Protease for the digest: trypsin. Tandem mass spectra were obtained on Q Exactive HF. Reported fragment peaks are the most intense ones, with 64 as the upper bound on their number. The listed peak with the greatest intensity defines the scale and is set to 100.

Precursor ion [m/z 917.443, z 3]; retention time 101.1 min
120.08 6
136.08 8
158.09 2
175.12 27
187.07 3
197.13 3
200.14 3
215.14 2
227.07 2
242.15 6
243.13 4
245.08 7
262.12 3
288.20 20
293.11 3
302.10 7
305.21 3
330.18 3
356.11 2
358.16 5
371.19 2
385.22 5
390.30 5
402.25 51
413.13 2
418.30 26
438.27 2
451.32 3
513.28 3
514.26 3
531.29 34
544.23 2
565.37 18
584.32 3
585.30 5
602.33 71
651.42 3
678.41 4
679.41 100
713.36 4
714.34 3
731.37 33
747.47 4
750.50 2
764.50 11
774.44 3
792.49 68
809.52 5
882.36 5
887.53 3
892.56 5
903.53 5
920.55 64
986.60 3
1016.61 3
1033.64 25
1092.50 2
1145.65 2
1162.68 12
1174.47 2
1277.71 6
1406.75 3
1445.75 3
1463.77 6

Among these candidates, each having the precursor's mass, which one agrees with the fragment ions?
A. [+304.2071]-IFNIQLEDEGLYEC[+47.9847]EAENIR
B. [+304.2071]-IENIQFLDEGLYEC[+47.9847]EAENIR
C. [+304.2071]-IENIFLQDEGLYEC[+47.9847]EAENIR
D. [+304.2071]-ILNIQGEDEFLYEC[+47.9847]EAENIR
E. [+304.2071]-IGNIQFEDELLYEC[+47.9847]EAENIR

A, peptide [+304.2071]-IFNIQLEDEGLYEC[+47.9847]EAENIR.

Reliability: 90%
Labelled peaks:
ion	m/z
immonium F	120.08
immonium Y	136.08
y1-NH3	158.09
y1	175.12
internal EG	187.07
internal LE-CO	215.14
internal ED-H2O	227.07
internal IQ	242.15
internal LE	243.13
internal ED	245.08
internal FN	262.12
y2	288.20
internal YE	293.11
internal DEG	302.10
whole tag	305.21
internal LED	358.16
internal QLE	371.19
y3-NH3	385.22
a1	390.30
y3	402.25
b1	418.30
y4-H2O	513.28
y4-NH3	514.26
y4	531.29
b2	565.37
y5-H2O	584.32
y5-NH3	585.30
y5	602.33
a3	651.42
b3	679.41
y6-H2O	713.36
y6-NH3	714.34
y6	731.37
a4	764.50
b4	792.49
y7	882.36
a5	892.56
b5-NH3	903.53
b5	920.55
b6-NH3	1016.61
b6	1033.64
b7-NH3	1145.65
b7	1162.68
y9	1174.47
b8	1277.71
b9	1406.75
b10-H2O	1445.75
b10	1463.77